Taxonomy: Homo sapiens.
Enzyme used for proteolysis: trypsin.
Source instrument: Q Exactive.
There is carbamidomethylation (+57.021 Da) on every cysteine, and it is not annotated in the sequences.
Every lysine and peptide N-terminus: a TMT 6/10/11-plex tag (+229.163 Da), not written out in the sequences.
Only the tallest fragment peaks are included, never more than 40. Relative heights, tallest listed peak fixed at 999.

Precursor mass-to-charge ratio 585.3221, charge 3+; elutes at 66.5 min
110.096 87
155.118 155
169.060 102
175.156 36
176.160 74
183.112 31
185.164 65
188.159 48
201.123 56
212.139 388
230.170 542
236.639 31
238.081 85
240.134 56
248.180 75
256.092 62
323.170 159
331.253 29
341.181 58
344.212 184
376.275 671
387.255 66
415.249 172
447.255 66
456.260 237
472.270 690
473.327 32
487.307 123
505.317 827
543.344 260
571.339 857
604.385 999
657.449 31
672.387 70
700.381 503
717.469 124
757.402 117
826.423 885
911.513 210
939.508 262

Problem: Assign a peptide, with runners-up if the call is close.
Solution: NAGVEGS[Phospho]LIVEK
Chance of being right: 0.99
Not ruled out: none

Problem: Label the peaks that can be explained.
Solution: 376.275 (y_1+); 505.317 (y_2+); 604.385 (y_3+); 717.469 (y_4+); 344.212 (b_1+); 415.249 (b_2+); 472.270 (b_3+); 571.339 (b_4+); 700.381 (b_5+); 757.402 (b_6+); 487.307 (y_2-H2O+); 826.423 (b_7-H3PO4+); 939.508 (b_8-H3PO4+); 387.255 (a_2+); 543.344 (a_4+); 672.387 (a_5+); 230.170 (whole tag)

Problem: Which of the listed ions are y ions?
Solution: y1, y2, y3 and y4.

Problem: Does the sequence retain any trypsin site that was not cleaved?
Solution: No site was missed.